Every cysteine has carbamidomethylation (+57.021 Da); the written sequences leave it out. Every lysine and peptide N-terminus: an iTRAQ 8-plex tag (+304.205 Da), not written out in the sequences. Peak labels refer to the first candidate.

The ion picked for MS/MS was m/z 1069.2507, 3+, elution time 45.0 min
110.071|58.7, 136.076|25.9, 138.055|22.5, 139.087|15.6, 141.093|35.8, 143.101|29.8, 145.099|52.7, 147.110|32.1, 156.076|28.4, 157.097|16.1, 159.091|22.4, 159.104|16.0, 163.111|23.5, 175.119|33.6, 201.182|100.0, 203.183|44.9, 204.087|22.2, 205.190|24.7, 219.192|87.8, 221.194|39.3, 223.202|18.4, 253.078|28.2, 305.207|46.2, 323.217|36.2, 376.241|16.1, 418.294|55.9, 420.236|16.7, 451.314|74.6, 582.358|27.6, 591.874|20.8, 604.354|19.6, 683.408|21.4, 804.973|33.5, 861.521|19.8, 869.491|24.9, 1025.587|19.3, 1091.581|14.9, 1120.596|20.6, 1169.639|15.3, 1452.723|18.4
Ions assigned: y1 +K = 451.31, y2 +M = 582.36, y3 +T = 683.41, y4 +W = 869.49, y6 +GV = 1025.59, b1 +L = 418.29, b6++ = 591.87, b10++ = 804.97, b11++ +L = 861.52, imm. W = 159.09
Potential peptides:
1. LGSTSKPTVELSEENGVWTMK | very likely, 90%
PTMs: only the fixed ones; Mass error: -5.2 ppm; Explained intensity: 25%; Backbone bonds with an ion: 9 of 20; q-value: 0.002; Residues the ladder does not order: G2-K6, P7-E10, S12-N15, G16-V17

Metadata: The sample was obtained from Penaeus vannamei. Conditions of this sample: material: hepatopancreas; treatment: white spot syndrome virus infection; time: 12 h post infection. Digested with trypsin. What were the spectra measured on? Q Exactive HF.